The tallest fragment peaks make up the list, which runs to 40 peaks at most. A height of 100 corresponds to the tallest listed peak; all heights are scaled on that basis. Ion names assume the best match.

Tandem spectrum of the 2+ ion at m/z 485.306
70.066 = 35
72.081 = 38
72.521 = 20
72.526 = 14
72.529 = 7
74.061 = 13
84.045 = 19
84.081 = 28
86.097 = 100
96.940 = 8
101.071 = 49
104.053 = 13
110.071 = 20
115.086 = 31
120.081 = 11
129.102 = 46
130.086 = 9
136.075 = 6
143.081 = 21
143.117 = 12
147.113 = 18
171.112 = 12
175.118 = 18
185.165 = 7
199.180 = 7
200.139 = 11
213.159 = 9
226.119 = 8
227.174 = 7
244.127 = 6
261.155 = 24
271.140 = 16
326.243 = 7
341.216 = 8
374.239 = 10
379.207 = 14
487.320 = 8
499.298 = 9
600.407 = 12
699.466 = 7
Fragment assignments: y1 (147.113), y2 (261.155), y3 (374.239), y4 (487.320), y5 (600.407), b2 (143.081), b3 (271.140), y1-H2O (129.102), y1-NH3 (130.086), y2-NH3 (244.127), a2 (115.086), int. VL-CO (185.165), int. LL-CO (199.180), int. VL (213.159), int. LL (227.174), int. VLL (326.243), int. QVL (341.216), imm. V (72.081), imm. Q-NH3 (84.045), imm. K-NH3 (84.081), imm. L/I (86.097), imm. Q (101.071)
Interpretation: AAQVLLLNK
How sure: very high, 99%
Modified residues: none
Calculated monoisotopic mass: 968.6019 Da
Explained intensity: 67%
Bond coverage: 7 of 8
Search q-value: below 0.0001
Source protein: Hydrogenase nickel incorporation protein (hypB, A0A088ND36)
Residues: 192-200
Organism: Nitrospira moscoviensis
Order taken from the database: none

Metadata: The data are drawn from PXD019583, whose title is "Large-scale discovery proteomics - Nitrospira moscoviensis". Organism of origin: Nitrospira moscoviensis. Recorded for this sample: run type: fraction series; strain: M-1; genome: NZ_CP011801.1; material: cells; medium: NOB mineral salts medium with nitrite; setting: membrane bioreactor, steady state; extract: soluble protein fraction, high pH reversed-phase fractionated; fraction: high pH fraction 6. Proteins were digested with trypsin. Instrument | Q Exactive.